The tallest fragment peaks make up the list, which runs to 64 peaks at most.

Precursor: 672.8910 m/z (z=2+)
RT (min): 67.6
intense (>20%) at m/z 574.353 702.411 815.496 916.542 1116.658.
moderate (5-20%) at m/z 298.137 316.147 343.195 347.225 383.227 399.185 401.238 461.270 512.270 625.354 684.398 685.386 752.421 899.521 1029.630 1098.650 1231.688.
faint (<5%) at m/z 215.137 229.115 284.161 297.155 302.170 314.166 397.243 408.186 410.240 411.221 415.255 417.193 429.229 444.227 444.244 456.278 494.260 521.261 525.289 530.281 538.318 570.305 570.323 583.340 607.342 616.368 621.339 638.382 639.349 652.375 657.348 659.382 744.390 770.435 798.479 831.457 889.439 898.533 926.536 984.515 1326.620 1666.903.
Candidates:
1. LDSITLQINSLK (99%)
Calculated monoisotopic mass: 1343.7660 Da | Share of listed intensity explained: 81% | Measured neutral mass: 1343.767 Da
Peak assignments:
int(IT) 215.137
b2+ 229.115
int(SIT-H2O) 284.161
b3-H2O+ 298.137
int(SIT) 302.170
b3+ 316.147
y6-NH3++ 343.195
y3+ 347.225
a4+ 401.238
b4-H2O+ 411.221
int(SITL) 415.255
int(DSIT) 417.193
b4+ 429.229
y4-NH3+ 444.244
int(ITLQ) 456.278
y4+ 461.270
b5-H2O+ 512.270
b5+ 530.281
y5+ 574.353
y11-H2O++ 607.342
b6-H2O+ 625.354
y6-H2O+ 684.398
y6-NH3+ 685.386
y6+ 702.411
y7-NH3+ 798.479
y7+ 815.496
y8-H2O+ 898.533
y8-NH3+ 899.521
y8+ 916.542
y9+ 1029.630
y10-H2O+ 1098.650
y10+ 1116.658
y11+ 1231.688

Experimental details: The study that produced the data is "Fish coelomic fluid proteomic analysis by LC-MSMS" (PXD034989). The peptides come from proteins digested with trypsin. Spectrometer: timsTOF Pro.